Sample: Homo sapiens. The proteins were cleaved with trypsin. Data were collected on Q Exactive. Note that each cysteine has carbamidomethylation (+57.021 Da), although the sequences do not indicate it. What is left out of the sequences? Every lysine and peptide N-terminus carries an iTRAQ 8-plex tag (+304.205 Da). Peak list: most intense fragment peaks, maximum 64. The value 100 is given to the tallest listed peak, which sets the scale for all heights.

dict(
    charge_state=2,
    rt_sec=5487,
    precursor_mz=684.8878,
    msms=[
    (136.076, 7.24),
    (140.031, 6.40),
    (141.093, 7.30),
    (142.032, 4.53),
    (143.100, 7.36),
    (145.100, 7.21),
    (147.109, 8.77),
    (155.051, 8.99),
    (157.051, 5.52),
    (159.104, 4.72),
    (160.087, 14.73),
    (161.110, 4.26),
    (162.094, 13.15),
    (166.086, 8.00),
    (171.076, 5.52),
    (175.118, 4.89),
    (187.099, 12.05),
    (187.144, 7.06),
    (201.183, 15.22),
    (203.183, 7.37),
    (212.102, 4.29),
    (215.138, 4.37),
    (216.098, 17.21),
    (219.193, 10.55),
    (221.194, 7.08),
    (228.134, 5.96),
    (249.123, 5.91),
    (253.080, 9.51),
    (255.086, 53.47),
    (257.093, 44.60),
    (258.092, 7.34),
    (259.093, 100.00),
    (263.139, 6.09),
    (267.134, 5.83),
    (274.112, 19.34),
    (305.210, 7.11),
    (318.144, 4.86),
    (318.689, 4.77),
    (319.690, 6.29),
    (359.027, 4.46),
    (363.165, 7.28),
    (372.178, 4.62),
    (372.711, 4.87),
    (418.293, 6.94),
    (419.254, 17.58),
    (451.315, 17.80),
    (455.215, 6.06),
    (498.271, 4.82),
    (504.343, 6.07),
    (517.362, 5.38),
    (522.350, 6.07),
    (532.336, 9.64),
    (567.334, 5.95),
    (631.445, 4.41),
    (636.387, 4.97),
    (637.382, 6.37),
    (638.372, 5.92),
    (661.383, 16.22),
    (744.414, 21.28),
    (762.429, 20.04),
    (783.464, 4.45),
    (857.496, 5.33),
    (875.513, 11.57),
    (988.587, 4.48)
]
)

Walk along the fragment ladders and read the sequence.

The precursor appears at m/z 684.8878 with charge 2+; its neutral mass is 1367.761 Da.

b-ion ladder, read starting at the N-terminus, from a single proton (1.007):
b1 419.254: +418.247 = N with the terminal +304.21
b2 532.336: +113.082 = L/I
b3 661.383: +129.047 = E
b4 762.429: +101.046 = T
b5 875.513: +113.084 = L/I
b6 988.587: +113.074 = L/I
Step from the last b ion to MH+ less water: 362.17 = unidentified residues

From these steps alone: NLETLL[gap 362.17]. Read L as L or I.

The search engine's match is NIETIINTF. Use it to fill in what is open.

362.17 = NTF (calculated 362.159)
Calculated mass 1367.760 Da; observed 1367.761 Da.

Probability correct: 99%
Peak annotations: 166.086 is y1+, 267.134 is y2+, 419.254 is b1+, 532.336 is b2+, 661.383 is b3+, 762.429 is b4+, 875.513 is b5+, 988.587 is b6+, 249.123 is y2-H2O+, 363.165 is y3-H2O+, 744.414 is b4-H2O+, 857.496 is b5-H2O+, 504.343 is a2+, 305.210 is intact tag